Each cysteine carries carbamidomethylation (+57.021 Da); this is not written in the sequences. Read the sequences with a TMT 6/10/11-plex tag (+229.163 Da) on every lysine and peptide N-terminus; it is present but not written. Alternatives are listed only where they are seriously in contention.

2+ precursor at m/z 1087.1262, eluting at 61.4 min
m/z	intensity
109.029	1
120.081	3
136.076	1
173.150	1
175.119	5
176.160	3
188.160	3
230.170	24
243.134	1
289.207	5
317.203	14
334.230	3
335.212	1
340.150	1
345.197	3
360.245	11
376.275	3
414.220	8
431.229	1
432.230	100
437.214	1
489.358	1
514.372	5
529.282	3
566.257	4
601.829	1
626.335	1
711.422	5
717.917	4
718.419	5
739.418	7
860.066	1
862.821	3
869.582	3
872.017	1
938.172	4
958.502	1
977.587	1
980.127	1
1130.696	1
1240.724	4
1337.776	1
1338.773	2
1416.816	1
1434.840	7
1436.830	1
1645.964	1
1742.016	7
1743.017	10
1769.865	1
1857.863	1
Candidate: SDPPLPPGGQELLELLLR (prob. 0.99)
Modified residues: only the fixed ones | Monoisotopic mass: 2172.2357 Da | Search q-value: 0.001 | Measured neutral mass: 2172.238 Da
Peak labels: {"y1": 175.119, "whole tag": 230.170, "int EL": 243.134, "a1": 289.207, "b1": 317.203, "b2-H2O": 414.220, "b2": 432.230, "int PPGGQ": 437.214, "y4": 514.372, "b3": 529.282, "int PPGGQE": 566.257, "b4": 626.335, "a5": 711.422, "y13++": 717.917, "y13++ isotope": 718.419, "b5": 739.418, "y7": 869.582, "y11": 1240.724, "y12": 1337.776, "y12 isotope": 1338.773, "y13-H2O": 1416.816, "y13": 1434.840, "y16": 1742.016, "y16 isotope": 1743.017}

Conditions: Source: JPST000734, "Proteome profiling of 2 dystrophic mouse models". Species of origin: Mus musculus. Conditions of this sample: strain: C57BL/6 background; material: tibialis anterior muscle; health: mixed: healthy and Duchenne muscular dystrophy models; multiplexed genotypes: wild type, mdx, mdx52 (3 mice each); fraction: IEF fraction 21. Digestion protease: trypsin. For these measurements the instrument was Q Exactive and fragmentation was done by HCD.